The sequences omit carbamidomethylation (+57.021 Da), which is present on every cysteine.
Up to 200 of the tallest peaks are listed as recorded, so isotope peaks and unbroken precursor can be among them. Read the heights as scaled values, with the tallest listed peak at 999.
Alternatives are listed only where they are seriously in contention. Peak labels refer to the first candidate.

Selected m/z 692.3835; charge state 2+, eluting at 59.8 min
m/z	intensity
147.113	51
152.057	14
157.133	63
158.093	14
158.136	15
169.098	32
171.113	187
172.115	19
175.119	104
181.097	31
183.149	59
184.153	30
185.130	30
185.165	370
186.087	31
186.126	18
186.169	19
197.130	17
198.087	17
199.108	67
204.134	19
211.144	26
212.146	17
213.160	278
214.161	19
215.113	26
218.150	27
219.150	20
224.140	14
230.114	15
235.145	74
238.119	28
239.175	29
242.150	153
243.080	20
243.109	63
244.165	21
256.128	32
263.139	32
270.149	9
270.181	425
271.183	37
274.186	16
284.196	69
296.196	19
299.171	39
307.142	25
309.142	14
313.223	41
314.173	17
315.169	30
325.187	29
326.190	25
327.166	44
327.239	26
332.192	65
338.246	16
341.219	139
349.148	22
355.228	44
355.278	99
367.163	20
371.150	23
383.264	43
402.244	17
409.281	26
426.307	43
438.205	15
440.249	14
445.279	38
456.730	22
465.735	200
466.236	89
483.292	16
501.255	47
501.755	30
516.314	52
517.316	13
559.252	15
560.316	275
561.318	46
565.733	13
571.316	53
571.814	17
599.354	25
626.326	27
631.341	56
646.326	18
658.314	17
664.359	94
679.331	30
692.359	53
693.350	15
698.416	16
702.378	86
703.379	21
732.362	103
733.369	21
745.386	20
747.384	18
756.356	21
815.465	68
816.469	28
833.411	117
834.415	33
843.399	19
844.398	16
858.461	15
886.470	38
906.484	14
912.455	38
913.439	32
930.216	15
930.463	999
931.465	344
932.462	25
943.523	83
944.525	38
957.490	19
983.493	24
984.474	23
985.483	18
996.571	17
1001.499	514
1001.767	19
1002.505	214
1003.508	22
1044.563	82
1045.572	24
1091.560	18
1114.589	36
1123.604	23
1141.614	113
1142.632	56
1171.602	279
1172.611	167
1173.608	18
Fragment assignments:
175.119 → y1
274.186 → y2
402.244 → y4
560.316 → y6
732.362 → y8
833.411 → y9
930.463 → y10
465.735 → y10^2
1001.499 → y11
501.255 → y11^2
1114.589 → y12
1171.602 → y13
213.160 → b2
270.181 → b3
383.264 → b4
158.093 → y1-17
658.314 → y7-17
912.455 → y10-18
913.439 → y10-17
456.730 → y10-18^2
983.493 → y11-18
984.474 → y11-17
185.165 → a2
157.133 → internal IA-28
169.098 → internal AP
171.113 → internal IG
181.097 → internal PT-18
185.130 → internal IA
199.108 → internal PT
230.114 → internal GTA
238.119 → internal PTG-18
242.150 → internal GIA
256.128 → internal PTG
284.196 → internal IGI
327.166 → internal APTG
158.136 → internal IA-28 M+1
172.115 → internal IG M+1
186.169 → a2 M+1
214.161 → b2 M+1
271.183 → b3 M+1
466.236 → y10^2 M+1
501.755 → y11^2 M+1
561.318 → y6 M+1
733.369 → y8 M+1
834.415 → y9 M+1
931.465 → y10 M+1
932.462 → y10 M+2
985.483 → y11-17 M+1
1002.505 → y11 M+1
1003.508 → y11 M+2
1172.611 → y13 M+1
1173.608 → y13 M+2
Sequence: VIGIAPTGDGTAGVR 99%
Modifications: none
Calculated mass: 1382.7518 Da
Error: +0.5 ppm
Intensity explained: 67%
Bond coverage: 10 of 14
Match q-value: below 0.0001
Protein match: Heavy metal cation tricomponent efflux membrane fusion protein NimB (CzcB-like) (nimB, Q1LBD5)
Position in protein: 249-263
Order not fixed by the main ion series: V1-I2, G8-D9, G10-T11, A12-G13

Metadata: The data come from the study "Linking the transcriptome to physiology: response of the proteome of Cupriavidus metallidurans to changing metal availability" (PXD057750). Organism: Cupriavidus metallidurans CH34. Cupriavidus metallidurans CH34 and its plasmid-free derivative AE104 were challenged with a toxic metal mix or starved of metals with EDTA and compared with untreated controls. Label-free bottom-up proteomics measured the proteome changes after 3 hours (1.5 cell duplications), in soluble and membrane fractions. Sample details: medium: Tris-buffered mineral salt medium with sodium gluconate. Digestion enzyme: trypsin. Recorded with HCD fragmentation (instrument: Orbitrap Exploris 480).